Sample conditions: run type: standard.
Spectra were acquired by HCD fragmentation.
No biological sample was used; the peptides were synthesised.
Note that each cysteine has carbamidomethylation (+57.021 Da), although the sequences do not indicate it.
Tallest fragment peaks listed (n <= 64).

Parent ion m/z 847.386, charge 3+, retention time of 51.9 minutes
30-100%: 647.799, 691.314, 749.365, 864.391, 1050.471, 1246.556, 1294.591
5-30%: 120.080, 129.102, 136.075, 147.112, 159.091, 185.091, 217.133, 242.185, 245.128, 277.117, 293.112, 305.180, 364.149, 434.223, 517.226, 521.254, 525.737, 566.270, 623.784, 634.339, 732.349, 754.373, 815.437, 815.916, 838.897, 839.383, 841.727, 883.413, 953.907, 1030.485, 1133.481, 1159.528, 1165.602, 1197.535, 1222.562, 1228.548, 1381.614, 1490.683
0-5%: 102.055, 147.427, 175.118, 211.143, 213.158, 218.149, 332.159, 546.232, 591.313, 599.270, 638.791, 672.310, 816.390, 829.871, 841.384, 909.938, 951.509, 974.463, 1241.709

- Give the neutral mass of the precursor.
  (m/z − 1.00728) × 3 = 2539.136 Da.

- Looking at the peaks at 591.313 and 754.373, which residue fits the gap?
  The gap amounts to 163.060; the matching residue is tyrosine (Y) at residue mass 163.063.

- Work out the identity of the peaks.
  147.112 (y1 +K); 218.149 (y2 +A); 305.180 (y3 +S); 434.223 (y4 +E); 521.254 (y5 +S); 634.339 (y6 +I); 749.365 (y7 +D); 864.391 (y8 +D); 1050.471 (y9 +W); 525.737 (y9(2+)); 1197.535 (y10 +F); 599.270 (y10(2+)); 1294.591 (y11 +P); 647.799 (y11(2+)); 1381.614 (y12 +S); 691.314 (y12(2+)); 242.185 (b2 +IK); 591.313 (b5 +EGY); 754.373 (b6 +Y); 883.413 (b7 +E); 1030.485 (b8 +F); 1159.528 (b9 +E); 1246.556 (b10 +S); 623.784 (b10(2+)); 672.310 (b11(2+) +P); 1490.683 (b12 +F); 953.907 (b15(2+) +WDD); 129.102 (y1-H2O); 517.226 (y9-NH3(2+)); 638.791 (y11-H2O(2+)); 1228.548 (b10-H2O); 829.871 (b13-H2O(2+)); 841.384 (precursor-H2O(3+)); 185.091 (internal SP); 217.133 (internal PF-CO); 245.128 (internal PF); 277.117 (internal EF); 293.112 (internal YE); 332.159 (internal SPF); 364.149 (internal FES); 546.232 (internal PFWD); 102.055 (immonium E); 120.080 (immonium F); 136.075 (immonium Y); 159.091 (immonium W)

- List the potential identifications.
  IKEGYYEFESPFWDDISESAK
Probability correct: 99%

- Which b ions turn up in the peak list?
  b2, b5, b6, b7, b8, b9, b10, b11, b12 and b15.